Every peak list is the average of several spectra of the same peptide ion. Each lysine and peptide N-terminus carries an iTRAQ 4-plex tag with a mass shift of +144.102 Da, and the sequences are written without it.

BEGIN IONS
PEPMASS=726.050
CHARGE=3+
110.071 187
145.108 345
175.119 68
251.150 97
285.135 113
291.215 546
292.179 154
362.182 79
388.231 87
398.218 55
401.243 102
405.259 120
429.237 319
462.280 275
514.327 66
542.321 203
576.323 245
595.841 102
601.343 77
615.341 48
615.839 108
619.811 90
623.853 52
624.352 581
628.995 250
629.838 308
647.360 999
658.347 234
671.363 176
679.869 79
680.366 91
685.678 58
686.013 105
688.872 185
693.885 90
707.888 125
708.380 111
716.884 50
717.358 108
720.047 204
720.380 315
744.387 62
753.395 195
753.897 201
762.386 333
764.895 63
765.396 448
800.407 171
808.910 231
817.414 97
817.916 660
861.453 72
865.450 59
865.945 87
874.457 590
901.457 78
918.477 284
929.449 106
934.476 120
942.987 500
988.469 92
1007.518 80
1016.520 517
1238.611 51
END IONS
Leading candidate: FHIEEEGKGVDANGNK (prob. 0.99)
Molecular formula: C86[13C]9H150N25[15N]3O30
Cleavages seen: 15 of 15
Species: Plasmodium falciparum
Residues the ladder does not order: none
Ion assignments:
  647.360 y5
  817.916 y13++
  874.457 y14++
  624.352 y10++
  291.215 y1
  942.987 y15++
  765.396 b11++
  145.108 cleaved tag
  762.386 y6
  429.237 b2
  720.380 p-NH3+++
  629.838 b8++
  918.477 y8
  462.280 y3
  628.995 y15+++
  576.323 y4
  658.347 b9++
  808.910 y13-H2O++
  720.047 p-H2O+++
  542.321 b3
  753.897 y12++ 13C
  753.395 y12++
  110.071 immonium H
  688.872 y11++
  671.363 b4
  800.407 b5
  292.179 b1
  707.888 b10++
  405.259 y2
  708.380 b10++ 13C
  615.839 y10-NH3++
  929.449 b6
  401.243 a2
  595.841 y9++
  251.150 int. HI
  680.366 y11-NH3++
  388.231 y2-NH3
  865.945 y14-NH3++
  679.869 y11-H2O++
  901.457 y8-NH3
  861.453 y7
  514.327 a3
  865.450 y14-H2O++
  615.341 y10-H2O++

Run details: The biological material was derived from Plasmodium falciparum. Which fragmentation method? HCD.